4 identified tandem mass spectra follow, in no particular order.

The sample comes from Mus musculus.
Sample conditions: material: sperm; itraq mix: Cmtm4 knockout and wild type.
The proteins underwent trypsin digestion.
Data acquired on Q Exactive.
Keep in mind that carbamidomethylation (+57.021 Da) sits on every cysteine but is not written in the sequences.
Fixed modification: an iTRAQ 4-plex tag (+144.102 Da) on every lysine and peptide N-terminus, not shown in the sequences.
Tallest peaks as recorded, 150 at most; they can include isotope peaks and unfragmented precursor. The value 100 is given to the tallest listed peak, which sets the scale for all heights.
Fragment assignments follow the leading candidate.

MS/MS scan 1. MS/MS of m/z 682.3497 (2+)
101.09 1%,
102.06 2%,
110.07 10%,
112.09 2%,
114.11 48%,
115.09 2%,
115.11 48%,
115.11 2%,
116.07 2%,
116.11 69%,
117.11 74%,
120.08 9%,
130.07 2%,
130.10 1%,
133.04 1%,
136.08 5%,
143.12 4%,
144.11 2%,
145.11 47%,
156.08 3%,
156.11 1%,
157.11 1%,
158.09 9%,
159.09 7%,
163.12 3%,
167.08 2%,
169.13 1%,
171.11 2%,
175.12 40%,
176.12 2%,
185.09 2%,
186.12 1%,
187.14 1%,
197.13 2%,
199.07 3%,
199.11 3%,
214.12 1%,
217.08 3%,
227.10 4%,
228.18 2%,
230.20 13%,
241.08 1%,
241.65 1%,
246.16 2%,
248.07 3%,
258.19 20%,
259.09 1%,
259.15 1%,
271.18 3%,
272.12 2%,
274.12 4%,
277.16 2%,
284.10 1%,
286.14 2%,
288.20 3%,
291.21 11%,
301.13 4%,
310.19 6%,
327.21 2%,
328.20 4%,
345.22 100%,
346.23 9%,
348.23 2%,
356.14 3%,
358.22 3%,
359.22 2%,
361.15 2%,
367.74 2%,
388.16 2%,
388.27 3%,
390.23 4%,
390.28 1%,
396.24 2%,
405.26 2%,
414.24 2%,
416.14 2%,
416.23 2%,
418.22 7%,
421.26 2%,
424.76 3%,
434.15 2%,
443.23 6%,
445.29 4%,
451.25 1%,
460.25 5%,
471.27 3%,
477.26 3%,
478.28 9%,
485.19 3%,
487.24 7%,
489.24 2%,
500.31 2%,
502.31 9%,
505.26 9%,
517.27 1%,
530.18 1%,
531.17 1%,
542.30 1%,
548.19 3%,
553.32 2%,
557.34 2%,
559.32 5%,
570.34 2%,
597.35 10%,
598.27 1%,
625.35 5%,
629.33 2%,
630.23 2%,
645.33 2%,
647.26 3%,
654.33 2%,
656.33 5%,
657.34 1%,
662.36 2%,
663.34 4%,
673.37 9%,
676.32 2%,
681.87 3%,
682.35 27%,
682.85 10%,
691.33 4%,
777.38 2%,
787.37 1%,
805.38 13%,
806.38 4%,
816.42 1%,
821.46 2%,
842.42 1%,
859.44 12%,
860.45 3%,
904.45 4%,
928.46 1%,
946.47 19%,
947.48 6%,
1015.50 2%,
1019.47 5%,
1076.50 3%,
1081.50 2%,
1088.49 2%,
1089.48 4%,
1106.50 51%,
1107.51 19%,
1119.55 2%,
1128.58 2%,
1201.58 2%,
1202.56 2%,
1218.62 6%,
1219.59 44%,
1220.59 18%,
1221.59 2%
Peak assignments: [(112.09, "imm(R-NH3)"), (114.11, "reporter ion"), (115.11, "reporter ion"), (115.11, "reporter ion"), (116.11, "reporter ion"), (117.11, "reporter ion"), (133.04, "imm(C(cam))"), (143.12, "GL-CO internal"), (145.11, "whole tag"), (157.11, "y1-H2O"), (158.09, "y1-NH3"), (159.09, "imm(W)"), (171.11, "GL internal"), (175.12, "y1"), (176.12, "y1 M+1"), (186.12, "NV-CO internal"), (214.12, "NV internal"), (230.20, "a1"), (248.07, "CS internal"), (258.19, "b1"), (271.18, "y2-NH3"), (272.12, "VDG internal"), (274.12, "SW internal"), (286.14, "DGL internal"), (288.20, "y2"), (301.13, "WN internal"), (327.21, "y3-H2O"), (328.20, "y3-NH3"), (345.22, "y3"), (346.23, "y3 M+1"), (388.16, "SWN internal"), (390.23, "a2"), (416.14, "CSW-H2O internal"), (418.22, "b2"), (434.15, "CSW internal"), (443.23, "y4-NH3"), (460.25, "y4"), (477.26, "a3"), (487.24, "b3-H2O"), (505.26, "b3"), (542.30, "y5-NH3"), (548.19, "CSWN internal"), (559.32, "y5"), (656.33, "y6-NH3"), (657.34, "y6-NH3 M+1"), (663.34, "a4"), (682.35, "parent 2+"), (682.85, "parent 2+ M+1"), (691.33, "b4"), (777.38, "a5"), (787.37, "b5-H2O"), (805.38, "b5"), (806.38, "b5 M+1"), (842.42, "y7-NH3"), (859.44, "y7"), (860.45, "y7 M+1"), (904.45, "b6"), (928.46, "y8-H2O"), (946.47, "y8"), (947.48, "y8 M+1"), (1019.47, "b7"), (1076.50, "b8"), (1088.49, "y9-H2O"), (1089.48, "y9-NH3"), (1106.50, "y9"), (1107.51, "y9 M+1")]
Interpretation: ICSWNVDGLR
Reliability: 99%

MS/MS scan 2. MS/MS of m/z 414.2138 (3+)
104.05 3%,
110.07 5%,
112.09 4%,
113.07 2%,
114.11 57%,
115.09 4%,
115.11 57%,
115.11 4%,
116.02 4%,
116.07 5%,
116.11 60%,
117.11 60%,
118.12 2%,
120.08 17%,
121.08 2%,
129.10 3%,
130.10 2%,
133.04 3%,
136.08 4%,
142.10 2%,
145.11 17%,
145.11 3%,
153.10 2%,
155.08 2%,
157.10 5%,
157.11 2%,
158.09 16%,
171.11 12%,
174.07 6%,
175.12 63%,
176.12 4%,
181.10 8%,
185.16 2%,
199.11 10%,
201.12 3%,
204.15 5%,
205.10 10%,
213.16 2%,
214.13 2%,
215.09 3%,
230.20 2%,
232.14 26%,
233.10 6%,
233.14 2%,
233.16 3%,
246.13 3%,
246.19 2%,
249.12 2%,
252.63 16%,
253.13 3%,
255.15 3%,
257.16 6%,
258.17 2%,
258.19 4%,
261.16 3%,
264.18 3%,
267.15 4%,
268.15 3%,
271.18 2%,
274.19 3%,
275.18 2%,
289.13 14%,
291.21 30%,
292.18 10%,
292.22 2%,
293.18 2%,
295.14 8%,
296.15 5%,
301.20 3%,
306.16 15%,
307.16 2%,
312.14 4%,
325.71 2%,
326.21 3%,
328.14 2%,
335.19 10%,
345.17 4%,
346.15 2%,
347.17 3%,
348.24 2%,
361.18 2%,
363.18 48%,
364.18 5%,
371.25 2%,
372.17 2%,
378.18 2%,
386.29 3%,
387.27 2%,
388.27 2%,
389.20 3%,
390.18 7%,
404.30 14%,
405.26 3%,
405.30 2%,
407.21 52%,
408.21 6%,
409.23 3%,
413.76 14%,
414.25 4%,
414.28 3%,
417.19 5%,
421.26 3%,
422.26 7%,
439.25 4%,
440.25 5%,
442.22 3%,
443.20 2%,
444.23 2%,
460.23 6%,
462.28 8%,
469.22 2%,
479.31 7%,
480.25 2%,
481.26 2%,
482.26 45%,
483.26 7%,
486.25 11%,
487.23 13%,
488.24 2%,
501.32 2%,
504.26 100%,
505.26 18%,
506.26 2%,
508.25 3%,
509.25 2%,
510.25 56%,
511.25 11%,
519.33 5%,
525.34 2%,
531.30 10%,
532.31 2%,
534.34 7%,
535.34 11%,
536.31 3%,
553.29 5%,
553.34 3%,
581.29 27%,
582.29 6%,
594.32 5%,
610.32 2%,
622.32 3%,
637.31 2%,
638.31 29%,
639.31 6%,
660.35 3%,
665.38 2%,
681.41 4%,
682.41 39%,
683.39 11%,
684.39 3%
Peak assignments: [(104.05, "imm(M)"), (112.09, "imm(R-NH3)"), (114.11, "reporter ion"), (115.11, "reporter ion"), (115.11, "reporter ion"), (116.11, "reporter ion"), (117.11, "reporter ion"), (118.12, "reporter ion M+1"), (120.08, "imm(F)"), (121.08, "imm(F) M+1"), (129.10, "GV-CO internal"), (145.11, "whole tag"), (157.10, "GV internal"), (157.11, "y1-H2O"), (158.09, "y1-NH3"), (171.11, "PT-CO internal"), (175.12, "y1"), (176.12, "y1 M+1"), (181.10, "PT-H2O internal"), (199.11, "PT internal"), (204.15, "a1"), (205.10, "TM-CO internal"), (215.09, "TM-H2O internal"), (232.14, "b1"), (233.10, "TM internal"), (233.14, "b1 M+1"), (252.63, "y4 2+"), (253.13, "y4 2+ M+1"), (289.13, "y2-NH3"), (306.16, "y2"), (307.16, "y2 M+1"), (335.19, "a2"), (345.17, "b2-H2O"), (363.18, "b2"), (364.18, "b2 M+1"), (389.20, "y3-H2O"), (390.18, "y3-NH3"), (407.21, "y3"), (408.21, "y3 M+1"), (482.26, "a3"), (483.26, "a3 M+1"), (486.25, "y4-H2O"), (487.23, "y4-NH3"), (488.24, "y4-NH3 M+1"), (504.26, "y4"), (505.26, "y4 M+1"), (510.25, "b3"), (511.25, "b3 M+1"), (553.29, "a4"), (581.29, "b4"), (582.29, "b4 M+1"), (610.32, "a5"), (638.31, "b5"), (639.31, "b5 M+1"), (660.35, "y6")]
Interpretation: SMFAGVPTMR
Reliability: 99%

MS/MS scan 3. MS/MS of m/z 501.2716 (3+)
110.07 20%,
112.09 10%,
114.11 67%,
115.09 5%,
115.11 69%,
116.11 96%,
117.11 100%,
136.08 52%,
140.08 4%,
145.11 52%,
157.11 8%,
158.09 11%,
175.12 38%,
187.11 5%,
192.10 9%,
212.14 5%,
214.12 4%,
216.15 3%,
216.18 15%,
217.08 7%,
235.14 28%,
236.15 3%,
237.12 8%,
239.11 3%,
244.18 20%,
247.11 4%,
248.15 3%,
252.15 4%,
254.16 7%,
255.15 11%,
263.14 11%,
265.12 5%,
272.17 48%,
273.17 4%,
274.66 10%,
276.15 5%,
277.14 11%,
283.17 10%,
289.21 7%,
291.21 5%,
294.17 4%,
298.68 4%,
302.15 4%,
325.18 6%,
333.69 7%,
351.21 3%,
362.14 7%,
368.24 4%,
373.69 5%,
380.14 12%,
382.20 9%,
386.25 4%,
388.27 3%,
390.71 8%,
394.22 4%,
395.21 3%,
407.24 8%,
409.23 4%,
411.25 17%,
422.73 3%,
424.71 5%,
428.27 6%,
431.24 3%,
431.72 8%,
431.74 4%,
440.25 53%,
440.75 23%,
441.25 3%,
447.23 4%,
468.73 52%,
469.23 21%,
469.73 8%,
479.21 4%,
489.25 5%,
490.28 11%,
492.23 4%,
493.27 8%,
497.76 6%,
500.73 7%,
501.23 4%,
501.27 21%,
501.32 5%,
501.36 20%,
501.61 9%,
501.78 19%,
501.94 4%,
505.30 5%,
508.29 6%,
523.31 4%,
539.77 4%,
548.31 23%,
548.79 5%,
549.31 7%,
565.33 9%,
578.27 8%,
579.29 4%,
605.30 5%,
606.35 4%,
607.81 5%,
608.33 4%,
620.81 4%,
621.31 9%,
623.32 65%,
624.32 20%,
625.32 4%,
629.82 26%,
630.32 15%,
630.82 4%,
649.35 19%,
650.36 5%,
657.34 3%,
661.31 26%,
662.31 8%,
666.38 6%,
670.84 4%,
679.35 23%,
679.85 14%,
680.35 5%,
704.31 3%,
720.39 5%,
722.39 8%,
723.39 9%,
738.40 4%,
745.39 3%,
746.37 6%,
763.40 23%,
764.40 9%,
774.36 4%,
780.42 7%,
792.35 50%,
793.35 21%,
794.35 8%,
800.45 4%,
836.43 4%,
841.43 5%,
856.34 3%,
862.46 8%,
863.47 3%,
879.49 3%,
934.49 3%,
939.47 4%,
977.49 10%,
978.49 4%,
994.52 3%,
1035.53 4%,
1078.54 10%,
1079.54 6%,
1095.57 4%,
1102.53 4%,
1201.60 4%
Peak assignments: [(110.07, "imm(H)"), (112.09, "imm(R-NH3)"), (114.11, "reporter ion"), (115.11, "reporter ion"), (116.11, "reporter ion"), (117.11, "reporter ion"), (136.08, "imm(Y)"), (145.11, "whole tag"), (157.11, "y1-H2O"), (158.09, "y1-NH3"), (175.12, "y1"), (214.12, "VN internal"), (216.18, "a1"), (217.08, "TD internal"), (237.12, "YT-CO internal"), (239.11, "TH internal"), (244.18, "b1"), (247.11, "YT-H2O internal"), (254.16, "y2-H2O"), (255.15, "y2-NH3"), (265.12, "YT internal"), (272.17, "y2"), (273.17, "y2 M+1"), (274.66, "y4-NH3 2+"), (283.17, "y4 2+"), (294.17, "HR internal"), (325.18, "y5-NH3 2+"), (333.69, "y5 2+"), (362.14, "YTD-H2O internal"), (380.14, "YTD internal"), (382.20, "y6-NH3 2+"), (390.71, "y6 2+"), (395.21, "THR internal"), (407.24, "b2"), (411.25, "y3-NH3"), (428.27, "y3"), (431.24, "y7-H2O 2+"), (431.74, "y7-NH3 2+"), (440.25, "y7 2+"), (440.75, "y7 2+ M+1"), (441.25, "y7 2+ M+2"), (479.21, "YTDV internal"), (489.25, "y8-NH3 2+"), (490.28, "b3-H2O"), (497.76, "y8 2+"), (501.27, "parent 3+"), (501.61, "parent 3+ M+1"), (501.94, "parent 3+ M+2"), (508.29, "b3"), (539.77, "y9-NH3 2+"), (548.31, "y4-NH3"), (549.31, "y4-NH3 M+1"), (565.33, "y4"), (605.30, "b4-H2O"), (620.81, "y10-H2O 2+"), (621.31, "y10-NH3 2+"), (623.32, "b4"), (624.32, "b4 M+1"), (625.32, "b4 M+2"), (629.82, "y10 2+"), (630.32, "y10 2+ M+1"), (630.82, "y10 2+ M+2"), (649.35, "y5-NH3"), (650.36, "y5-NH3 M+1"), (666.38, "y5"), (722.39, "b5"), (763.40, "y6-NH3"), (764.40, "y6-NH3 M+1"), (780.42, "y6"), (836.43, "b6"), (862.46, "y7-NH3"), (863.47, "y7-NH3 M+1"), (879.49, "y7"), (977.49, "y8-NH3"), (978.49, "y8-NH3 M+1"), (994.52, "y8"), (1078.54, "y9-NH3"), (1079.54, "y9-NH3 M+1"), (1095.57, "y9")]
Interpretation: VYTDVNTHRPR
Reliability: 99%

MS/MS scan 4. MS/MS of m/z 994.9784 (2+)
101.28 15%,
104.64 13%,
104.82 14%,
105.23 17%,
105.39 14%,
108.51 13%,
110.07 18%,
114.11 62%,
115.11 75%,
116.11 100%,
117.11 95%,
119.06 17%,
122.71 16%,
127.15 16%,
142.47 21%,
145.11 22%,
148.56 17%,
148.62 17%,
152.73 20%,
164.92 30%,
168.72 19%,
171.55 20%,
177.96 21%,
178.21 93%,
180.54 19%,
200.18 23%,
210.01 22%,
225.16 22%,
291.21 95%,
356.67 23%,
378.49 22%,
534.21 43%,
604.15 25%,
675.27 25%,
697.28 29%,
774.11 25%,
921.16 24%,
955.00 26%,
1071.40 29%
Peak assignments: [(114.11, "reporter ion"), (115.11, "reporter ion"), (116.11, "reporter ion"), (117.11, "reporter ion"), (145.11, "whole tag"), (291.21, "y1"), (534.21, "b3"), (697.28, "b4"), (1071.40, "b7")]
Interpretation: CDNYMENLLQCIK
Reliability: 90%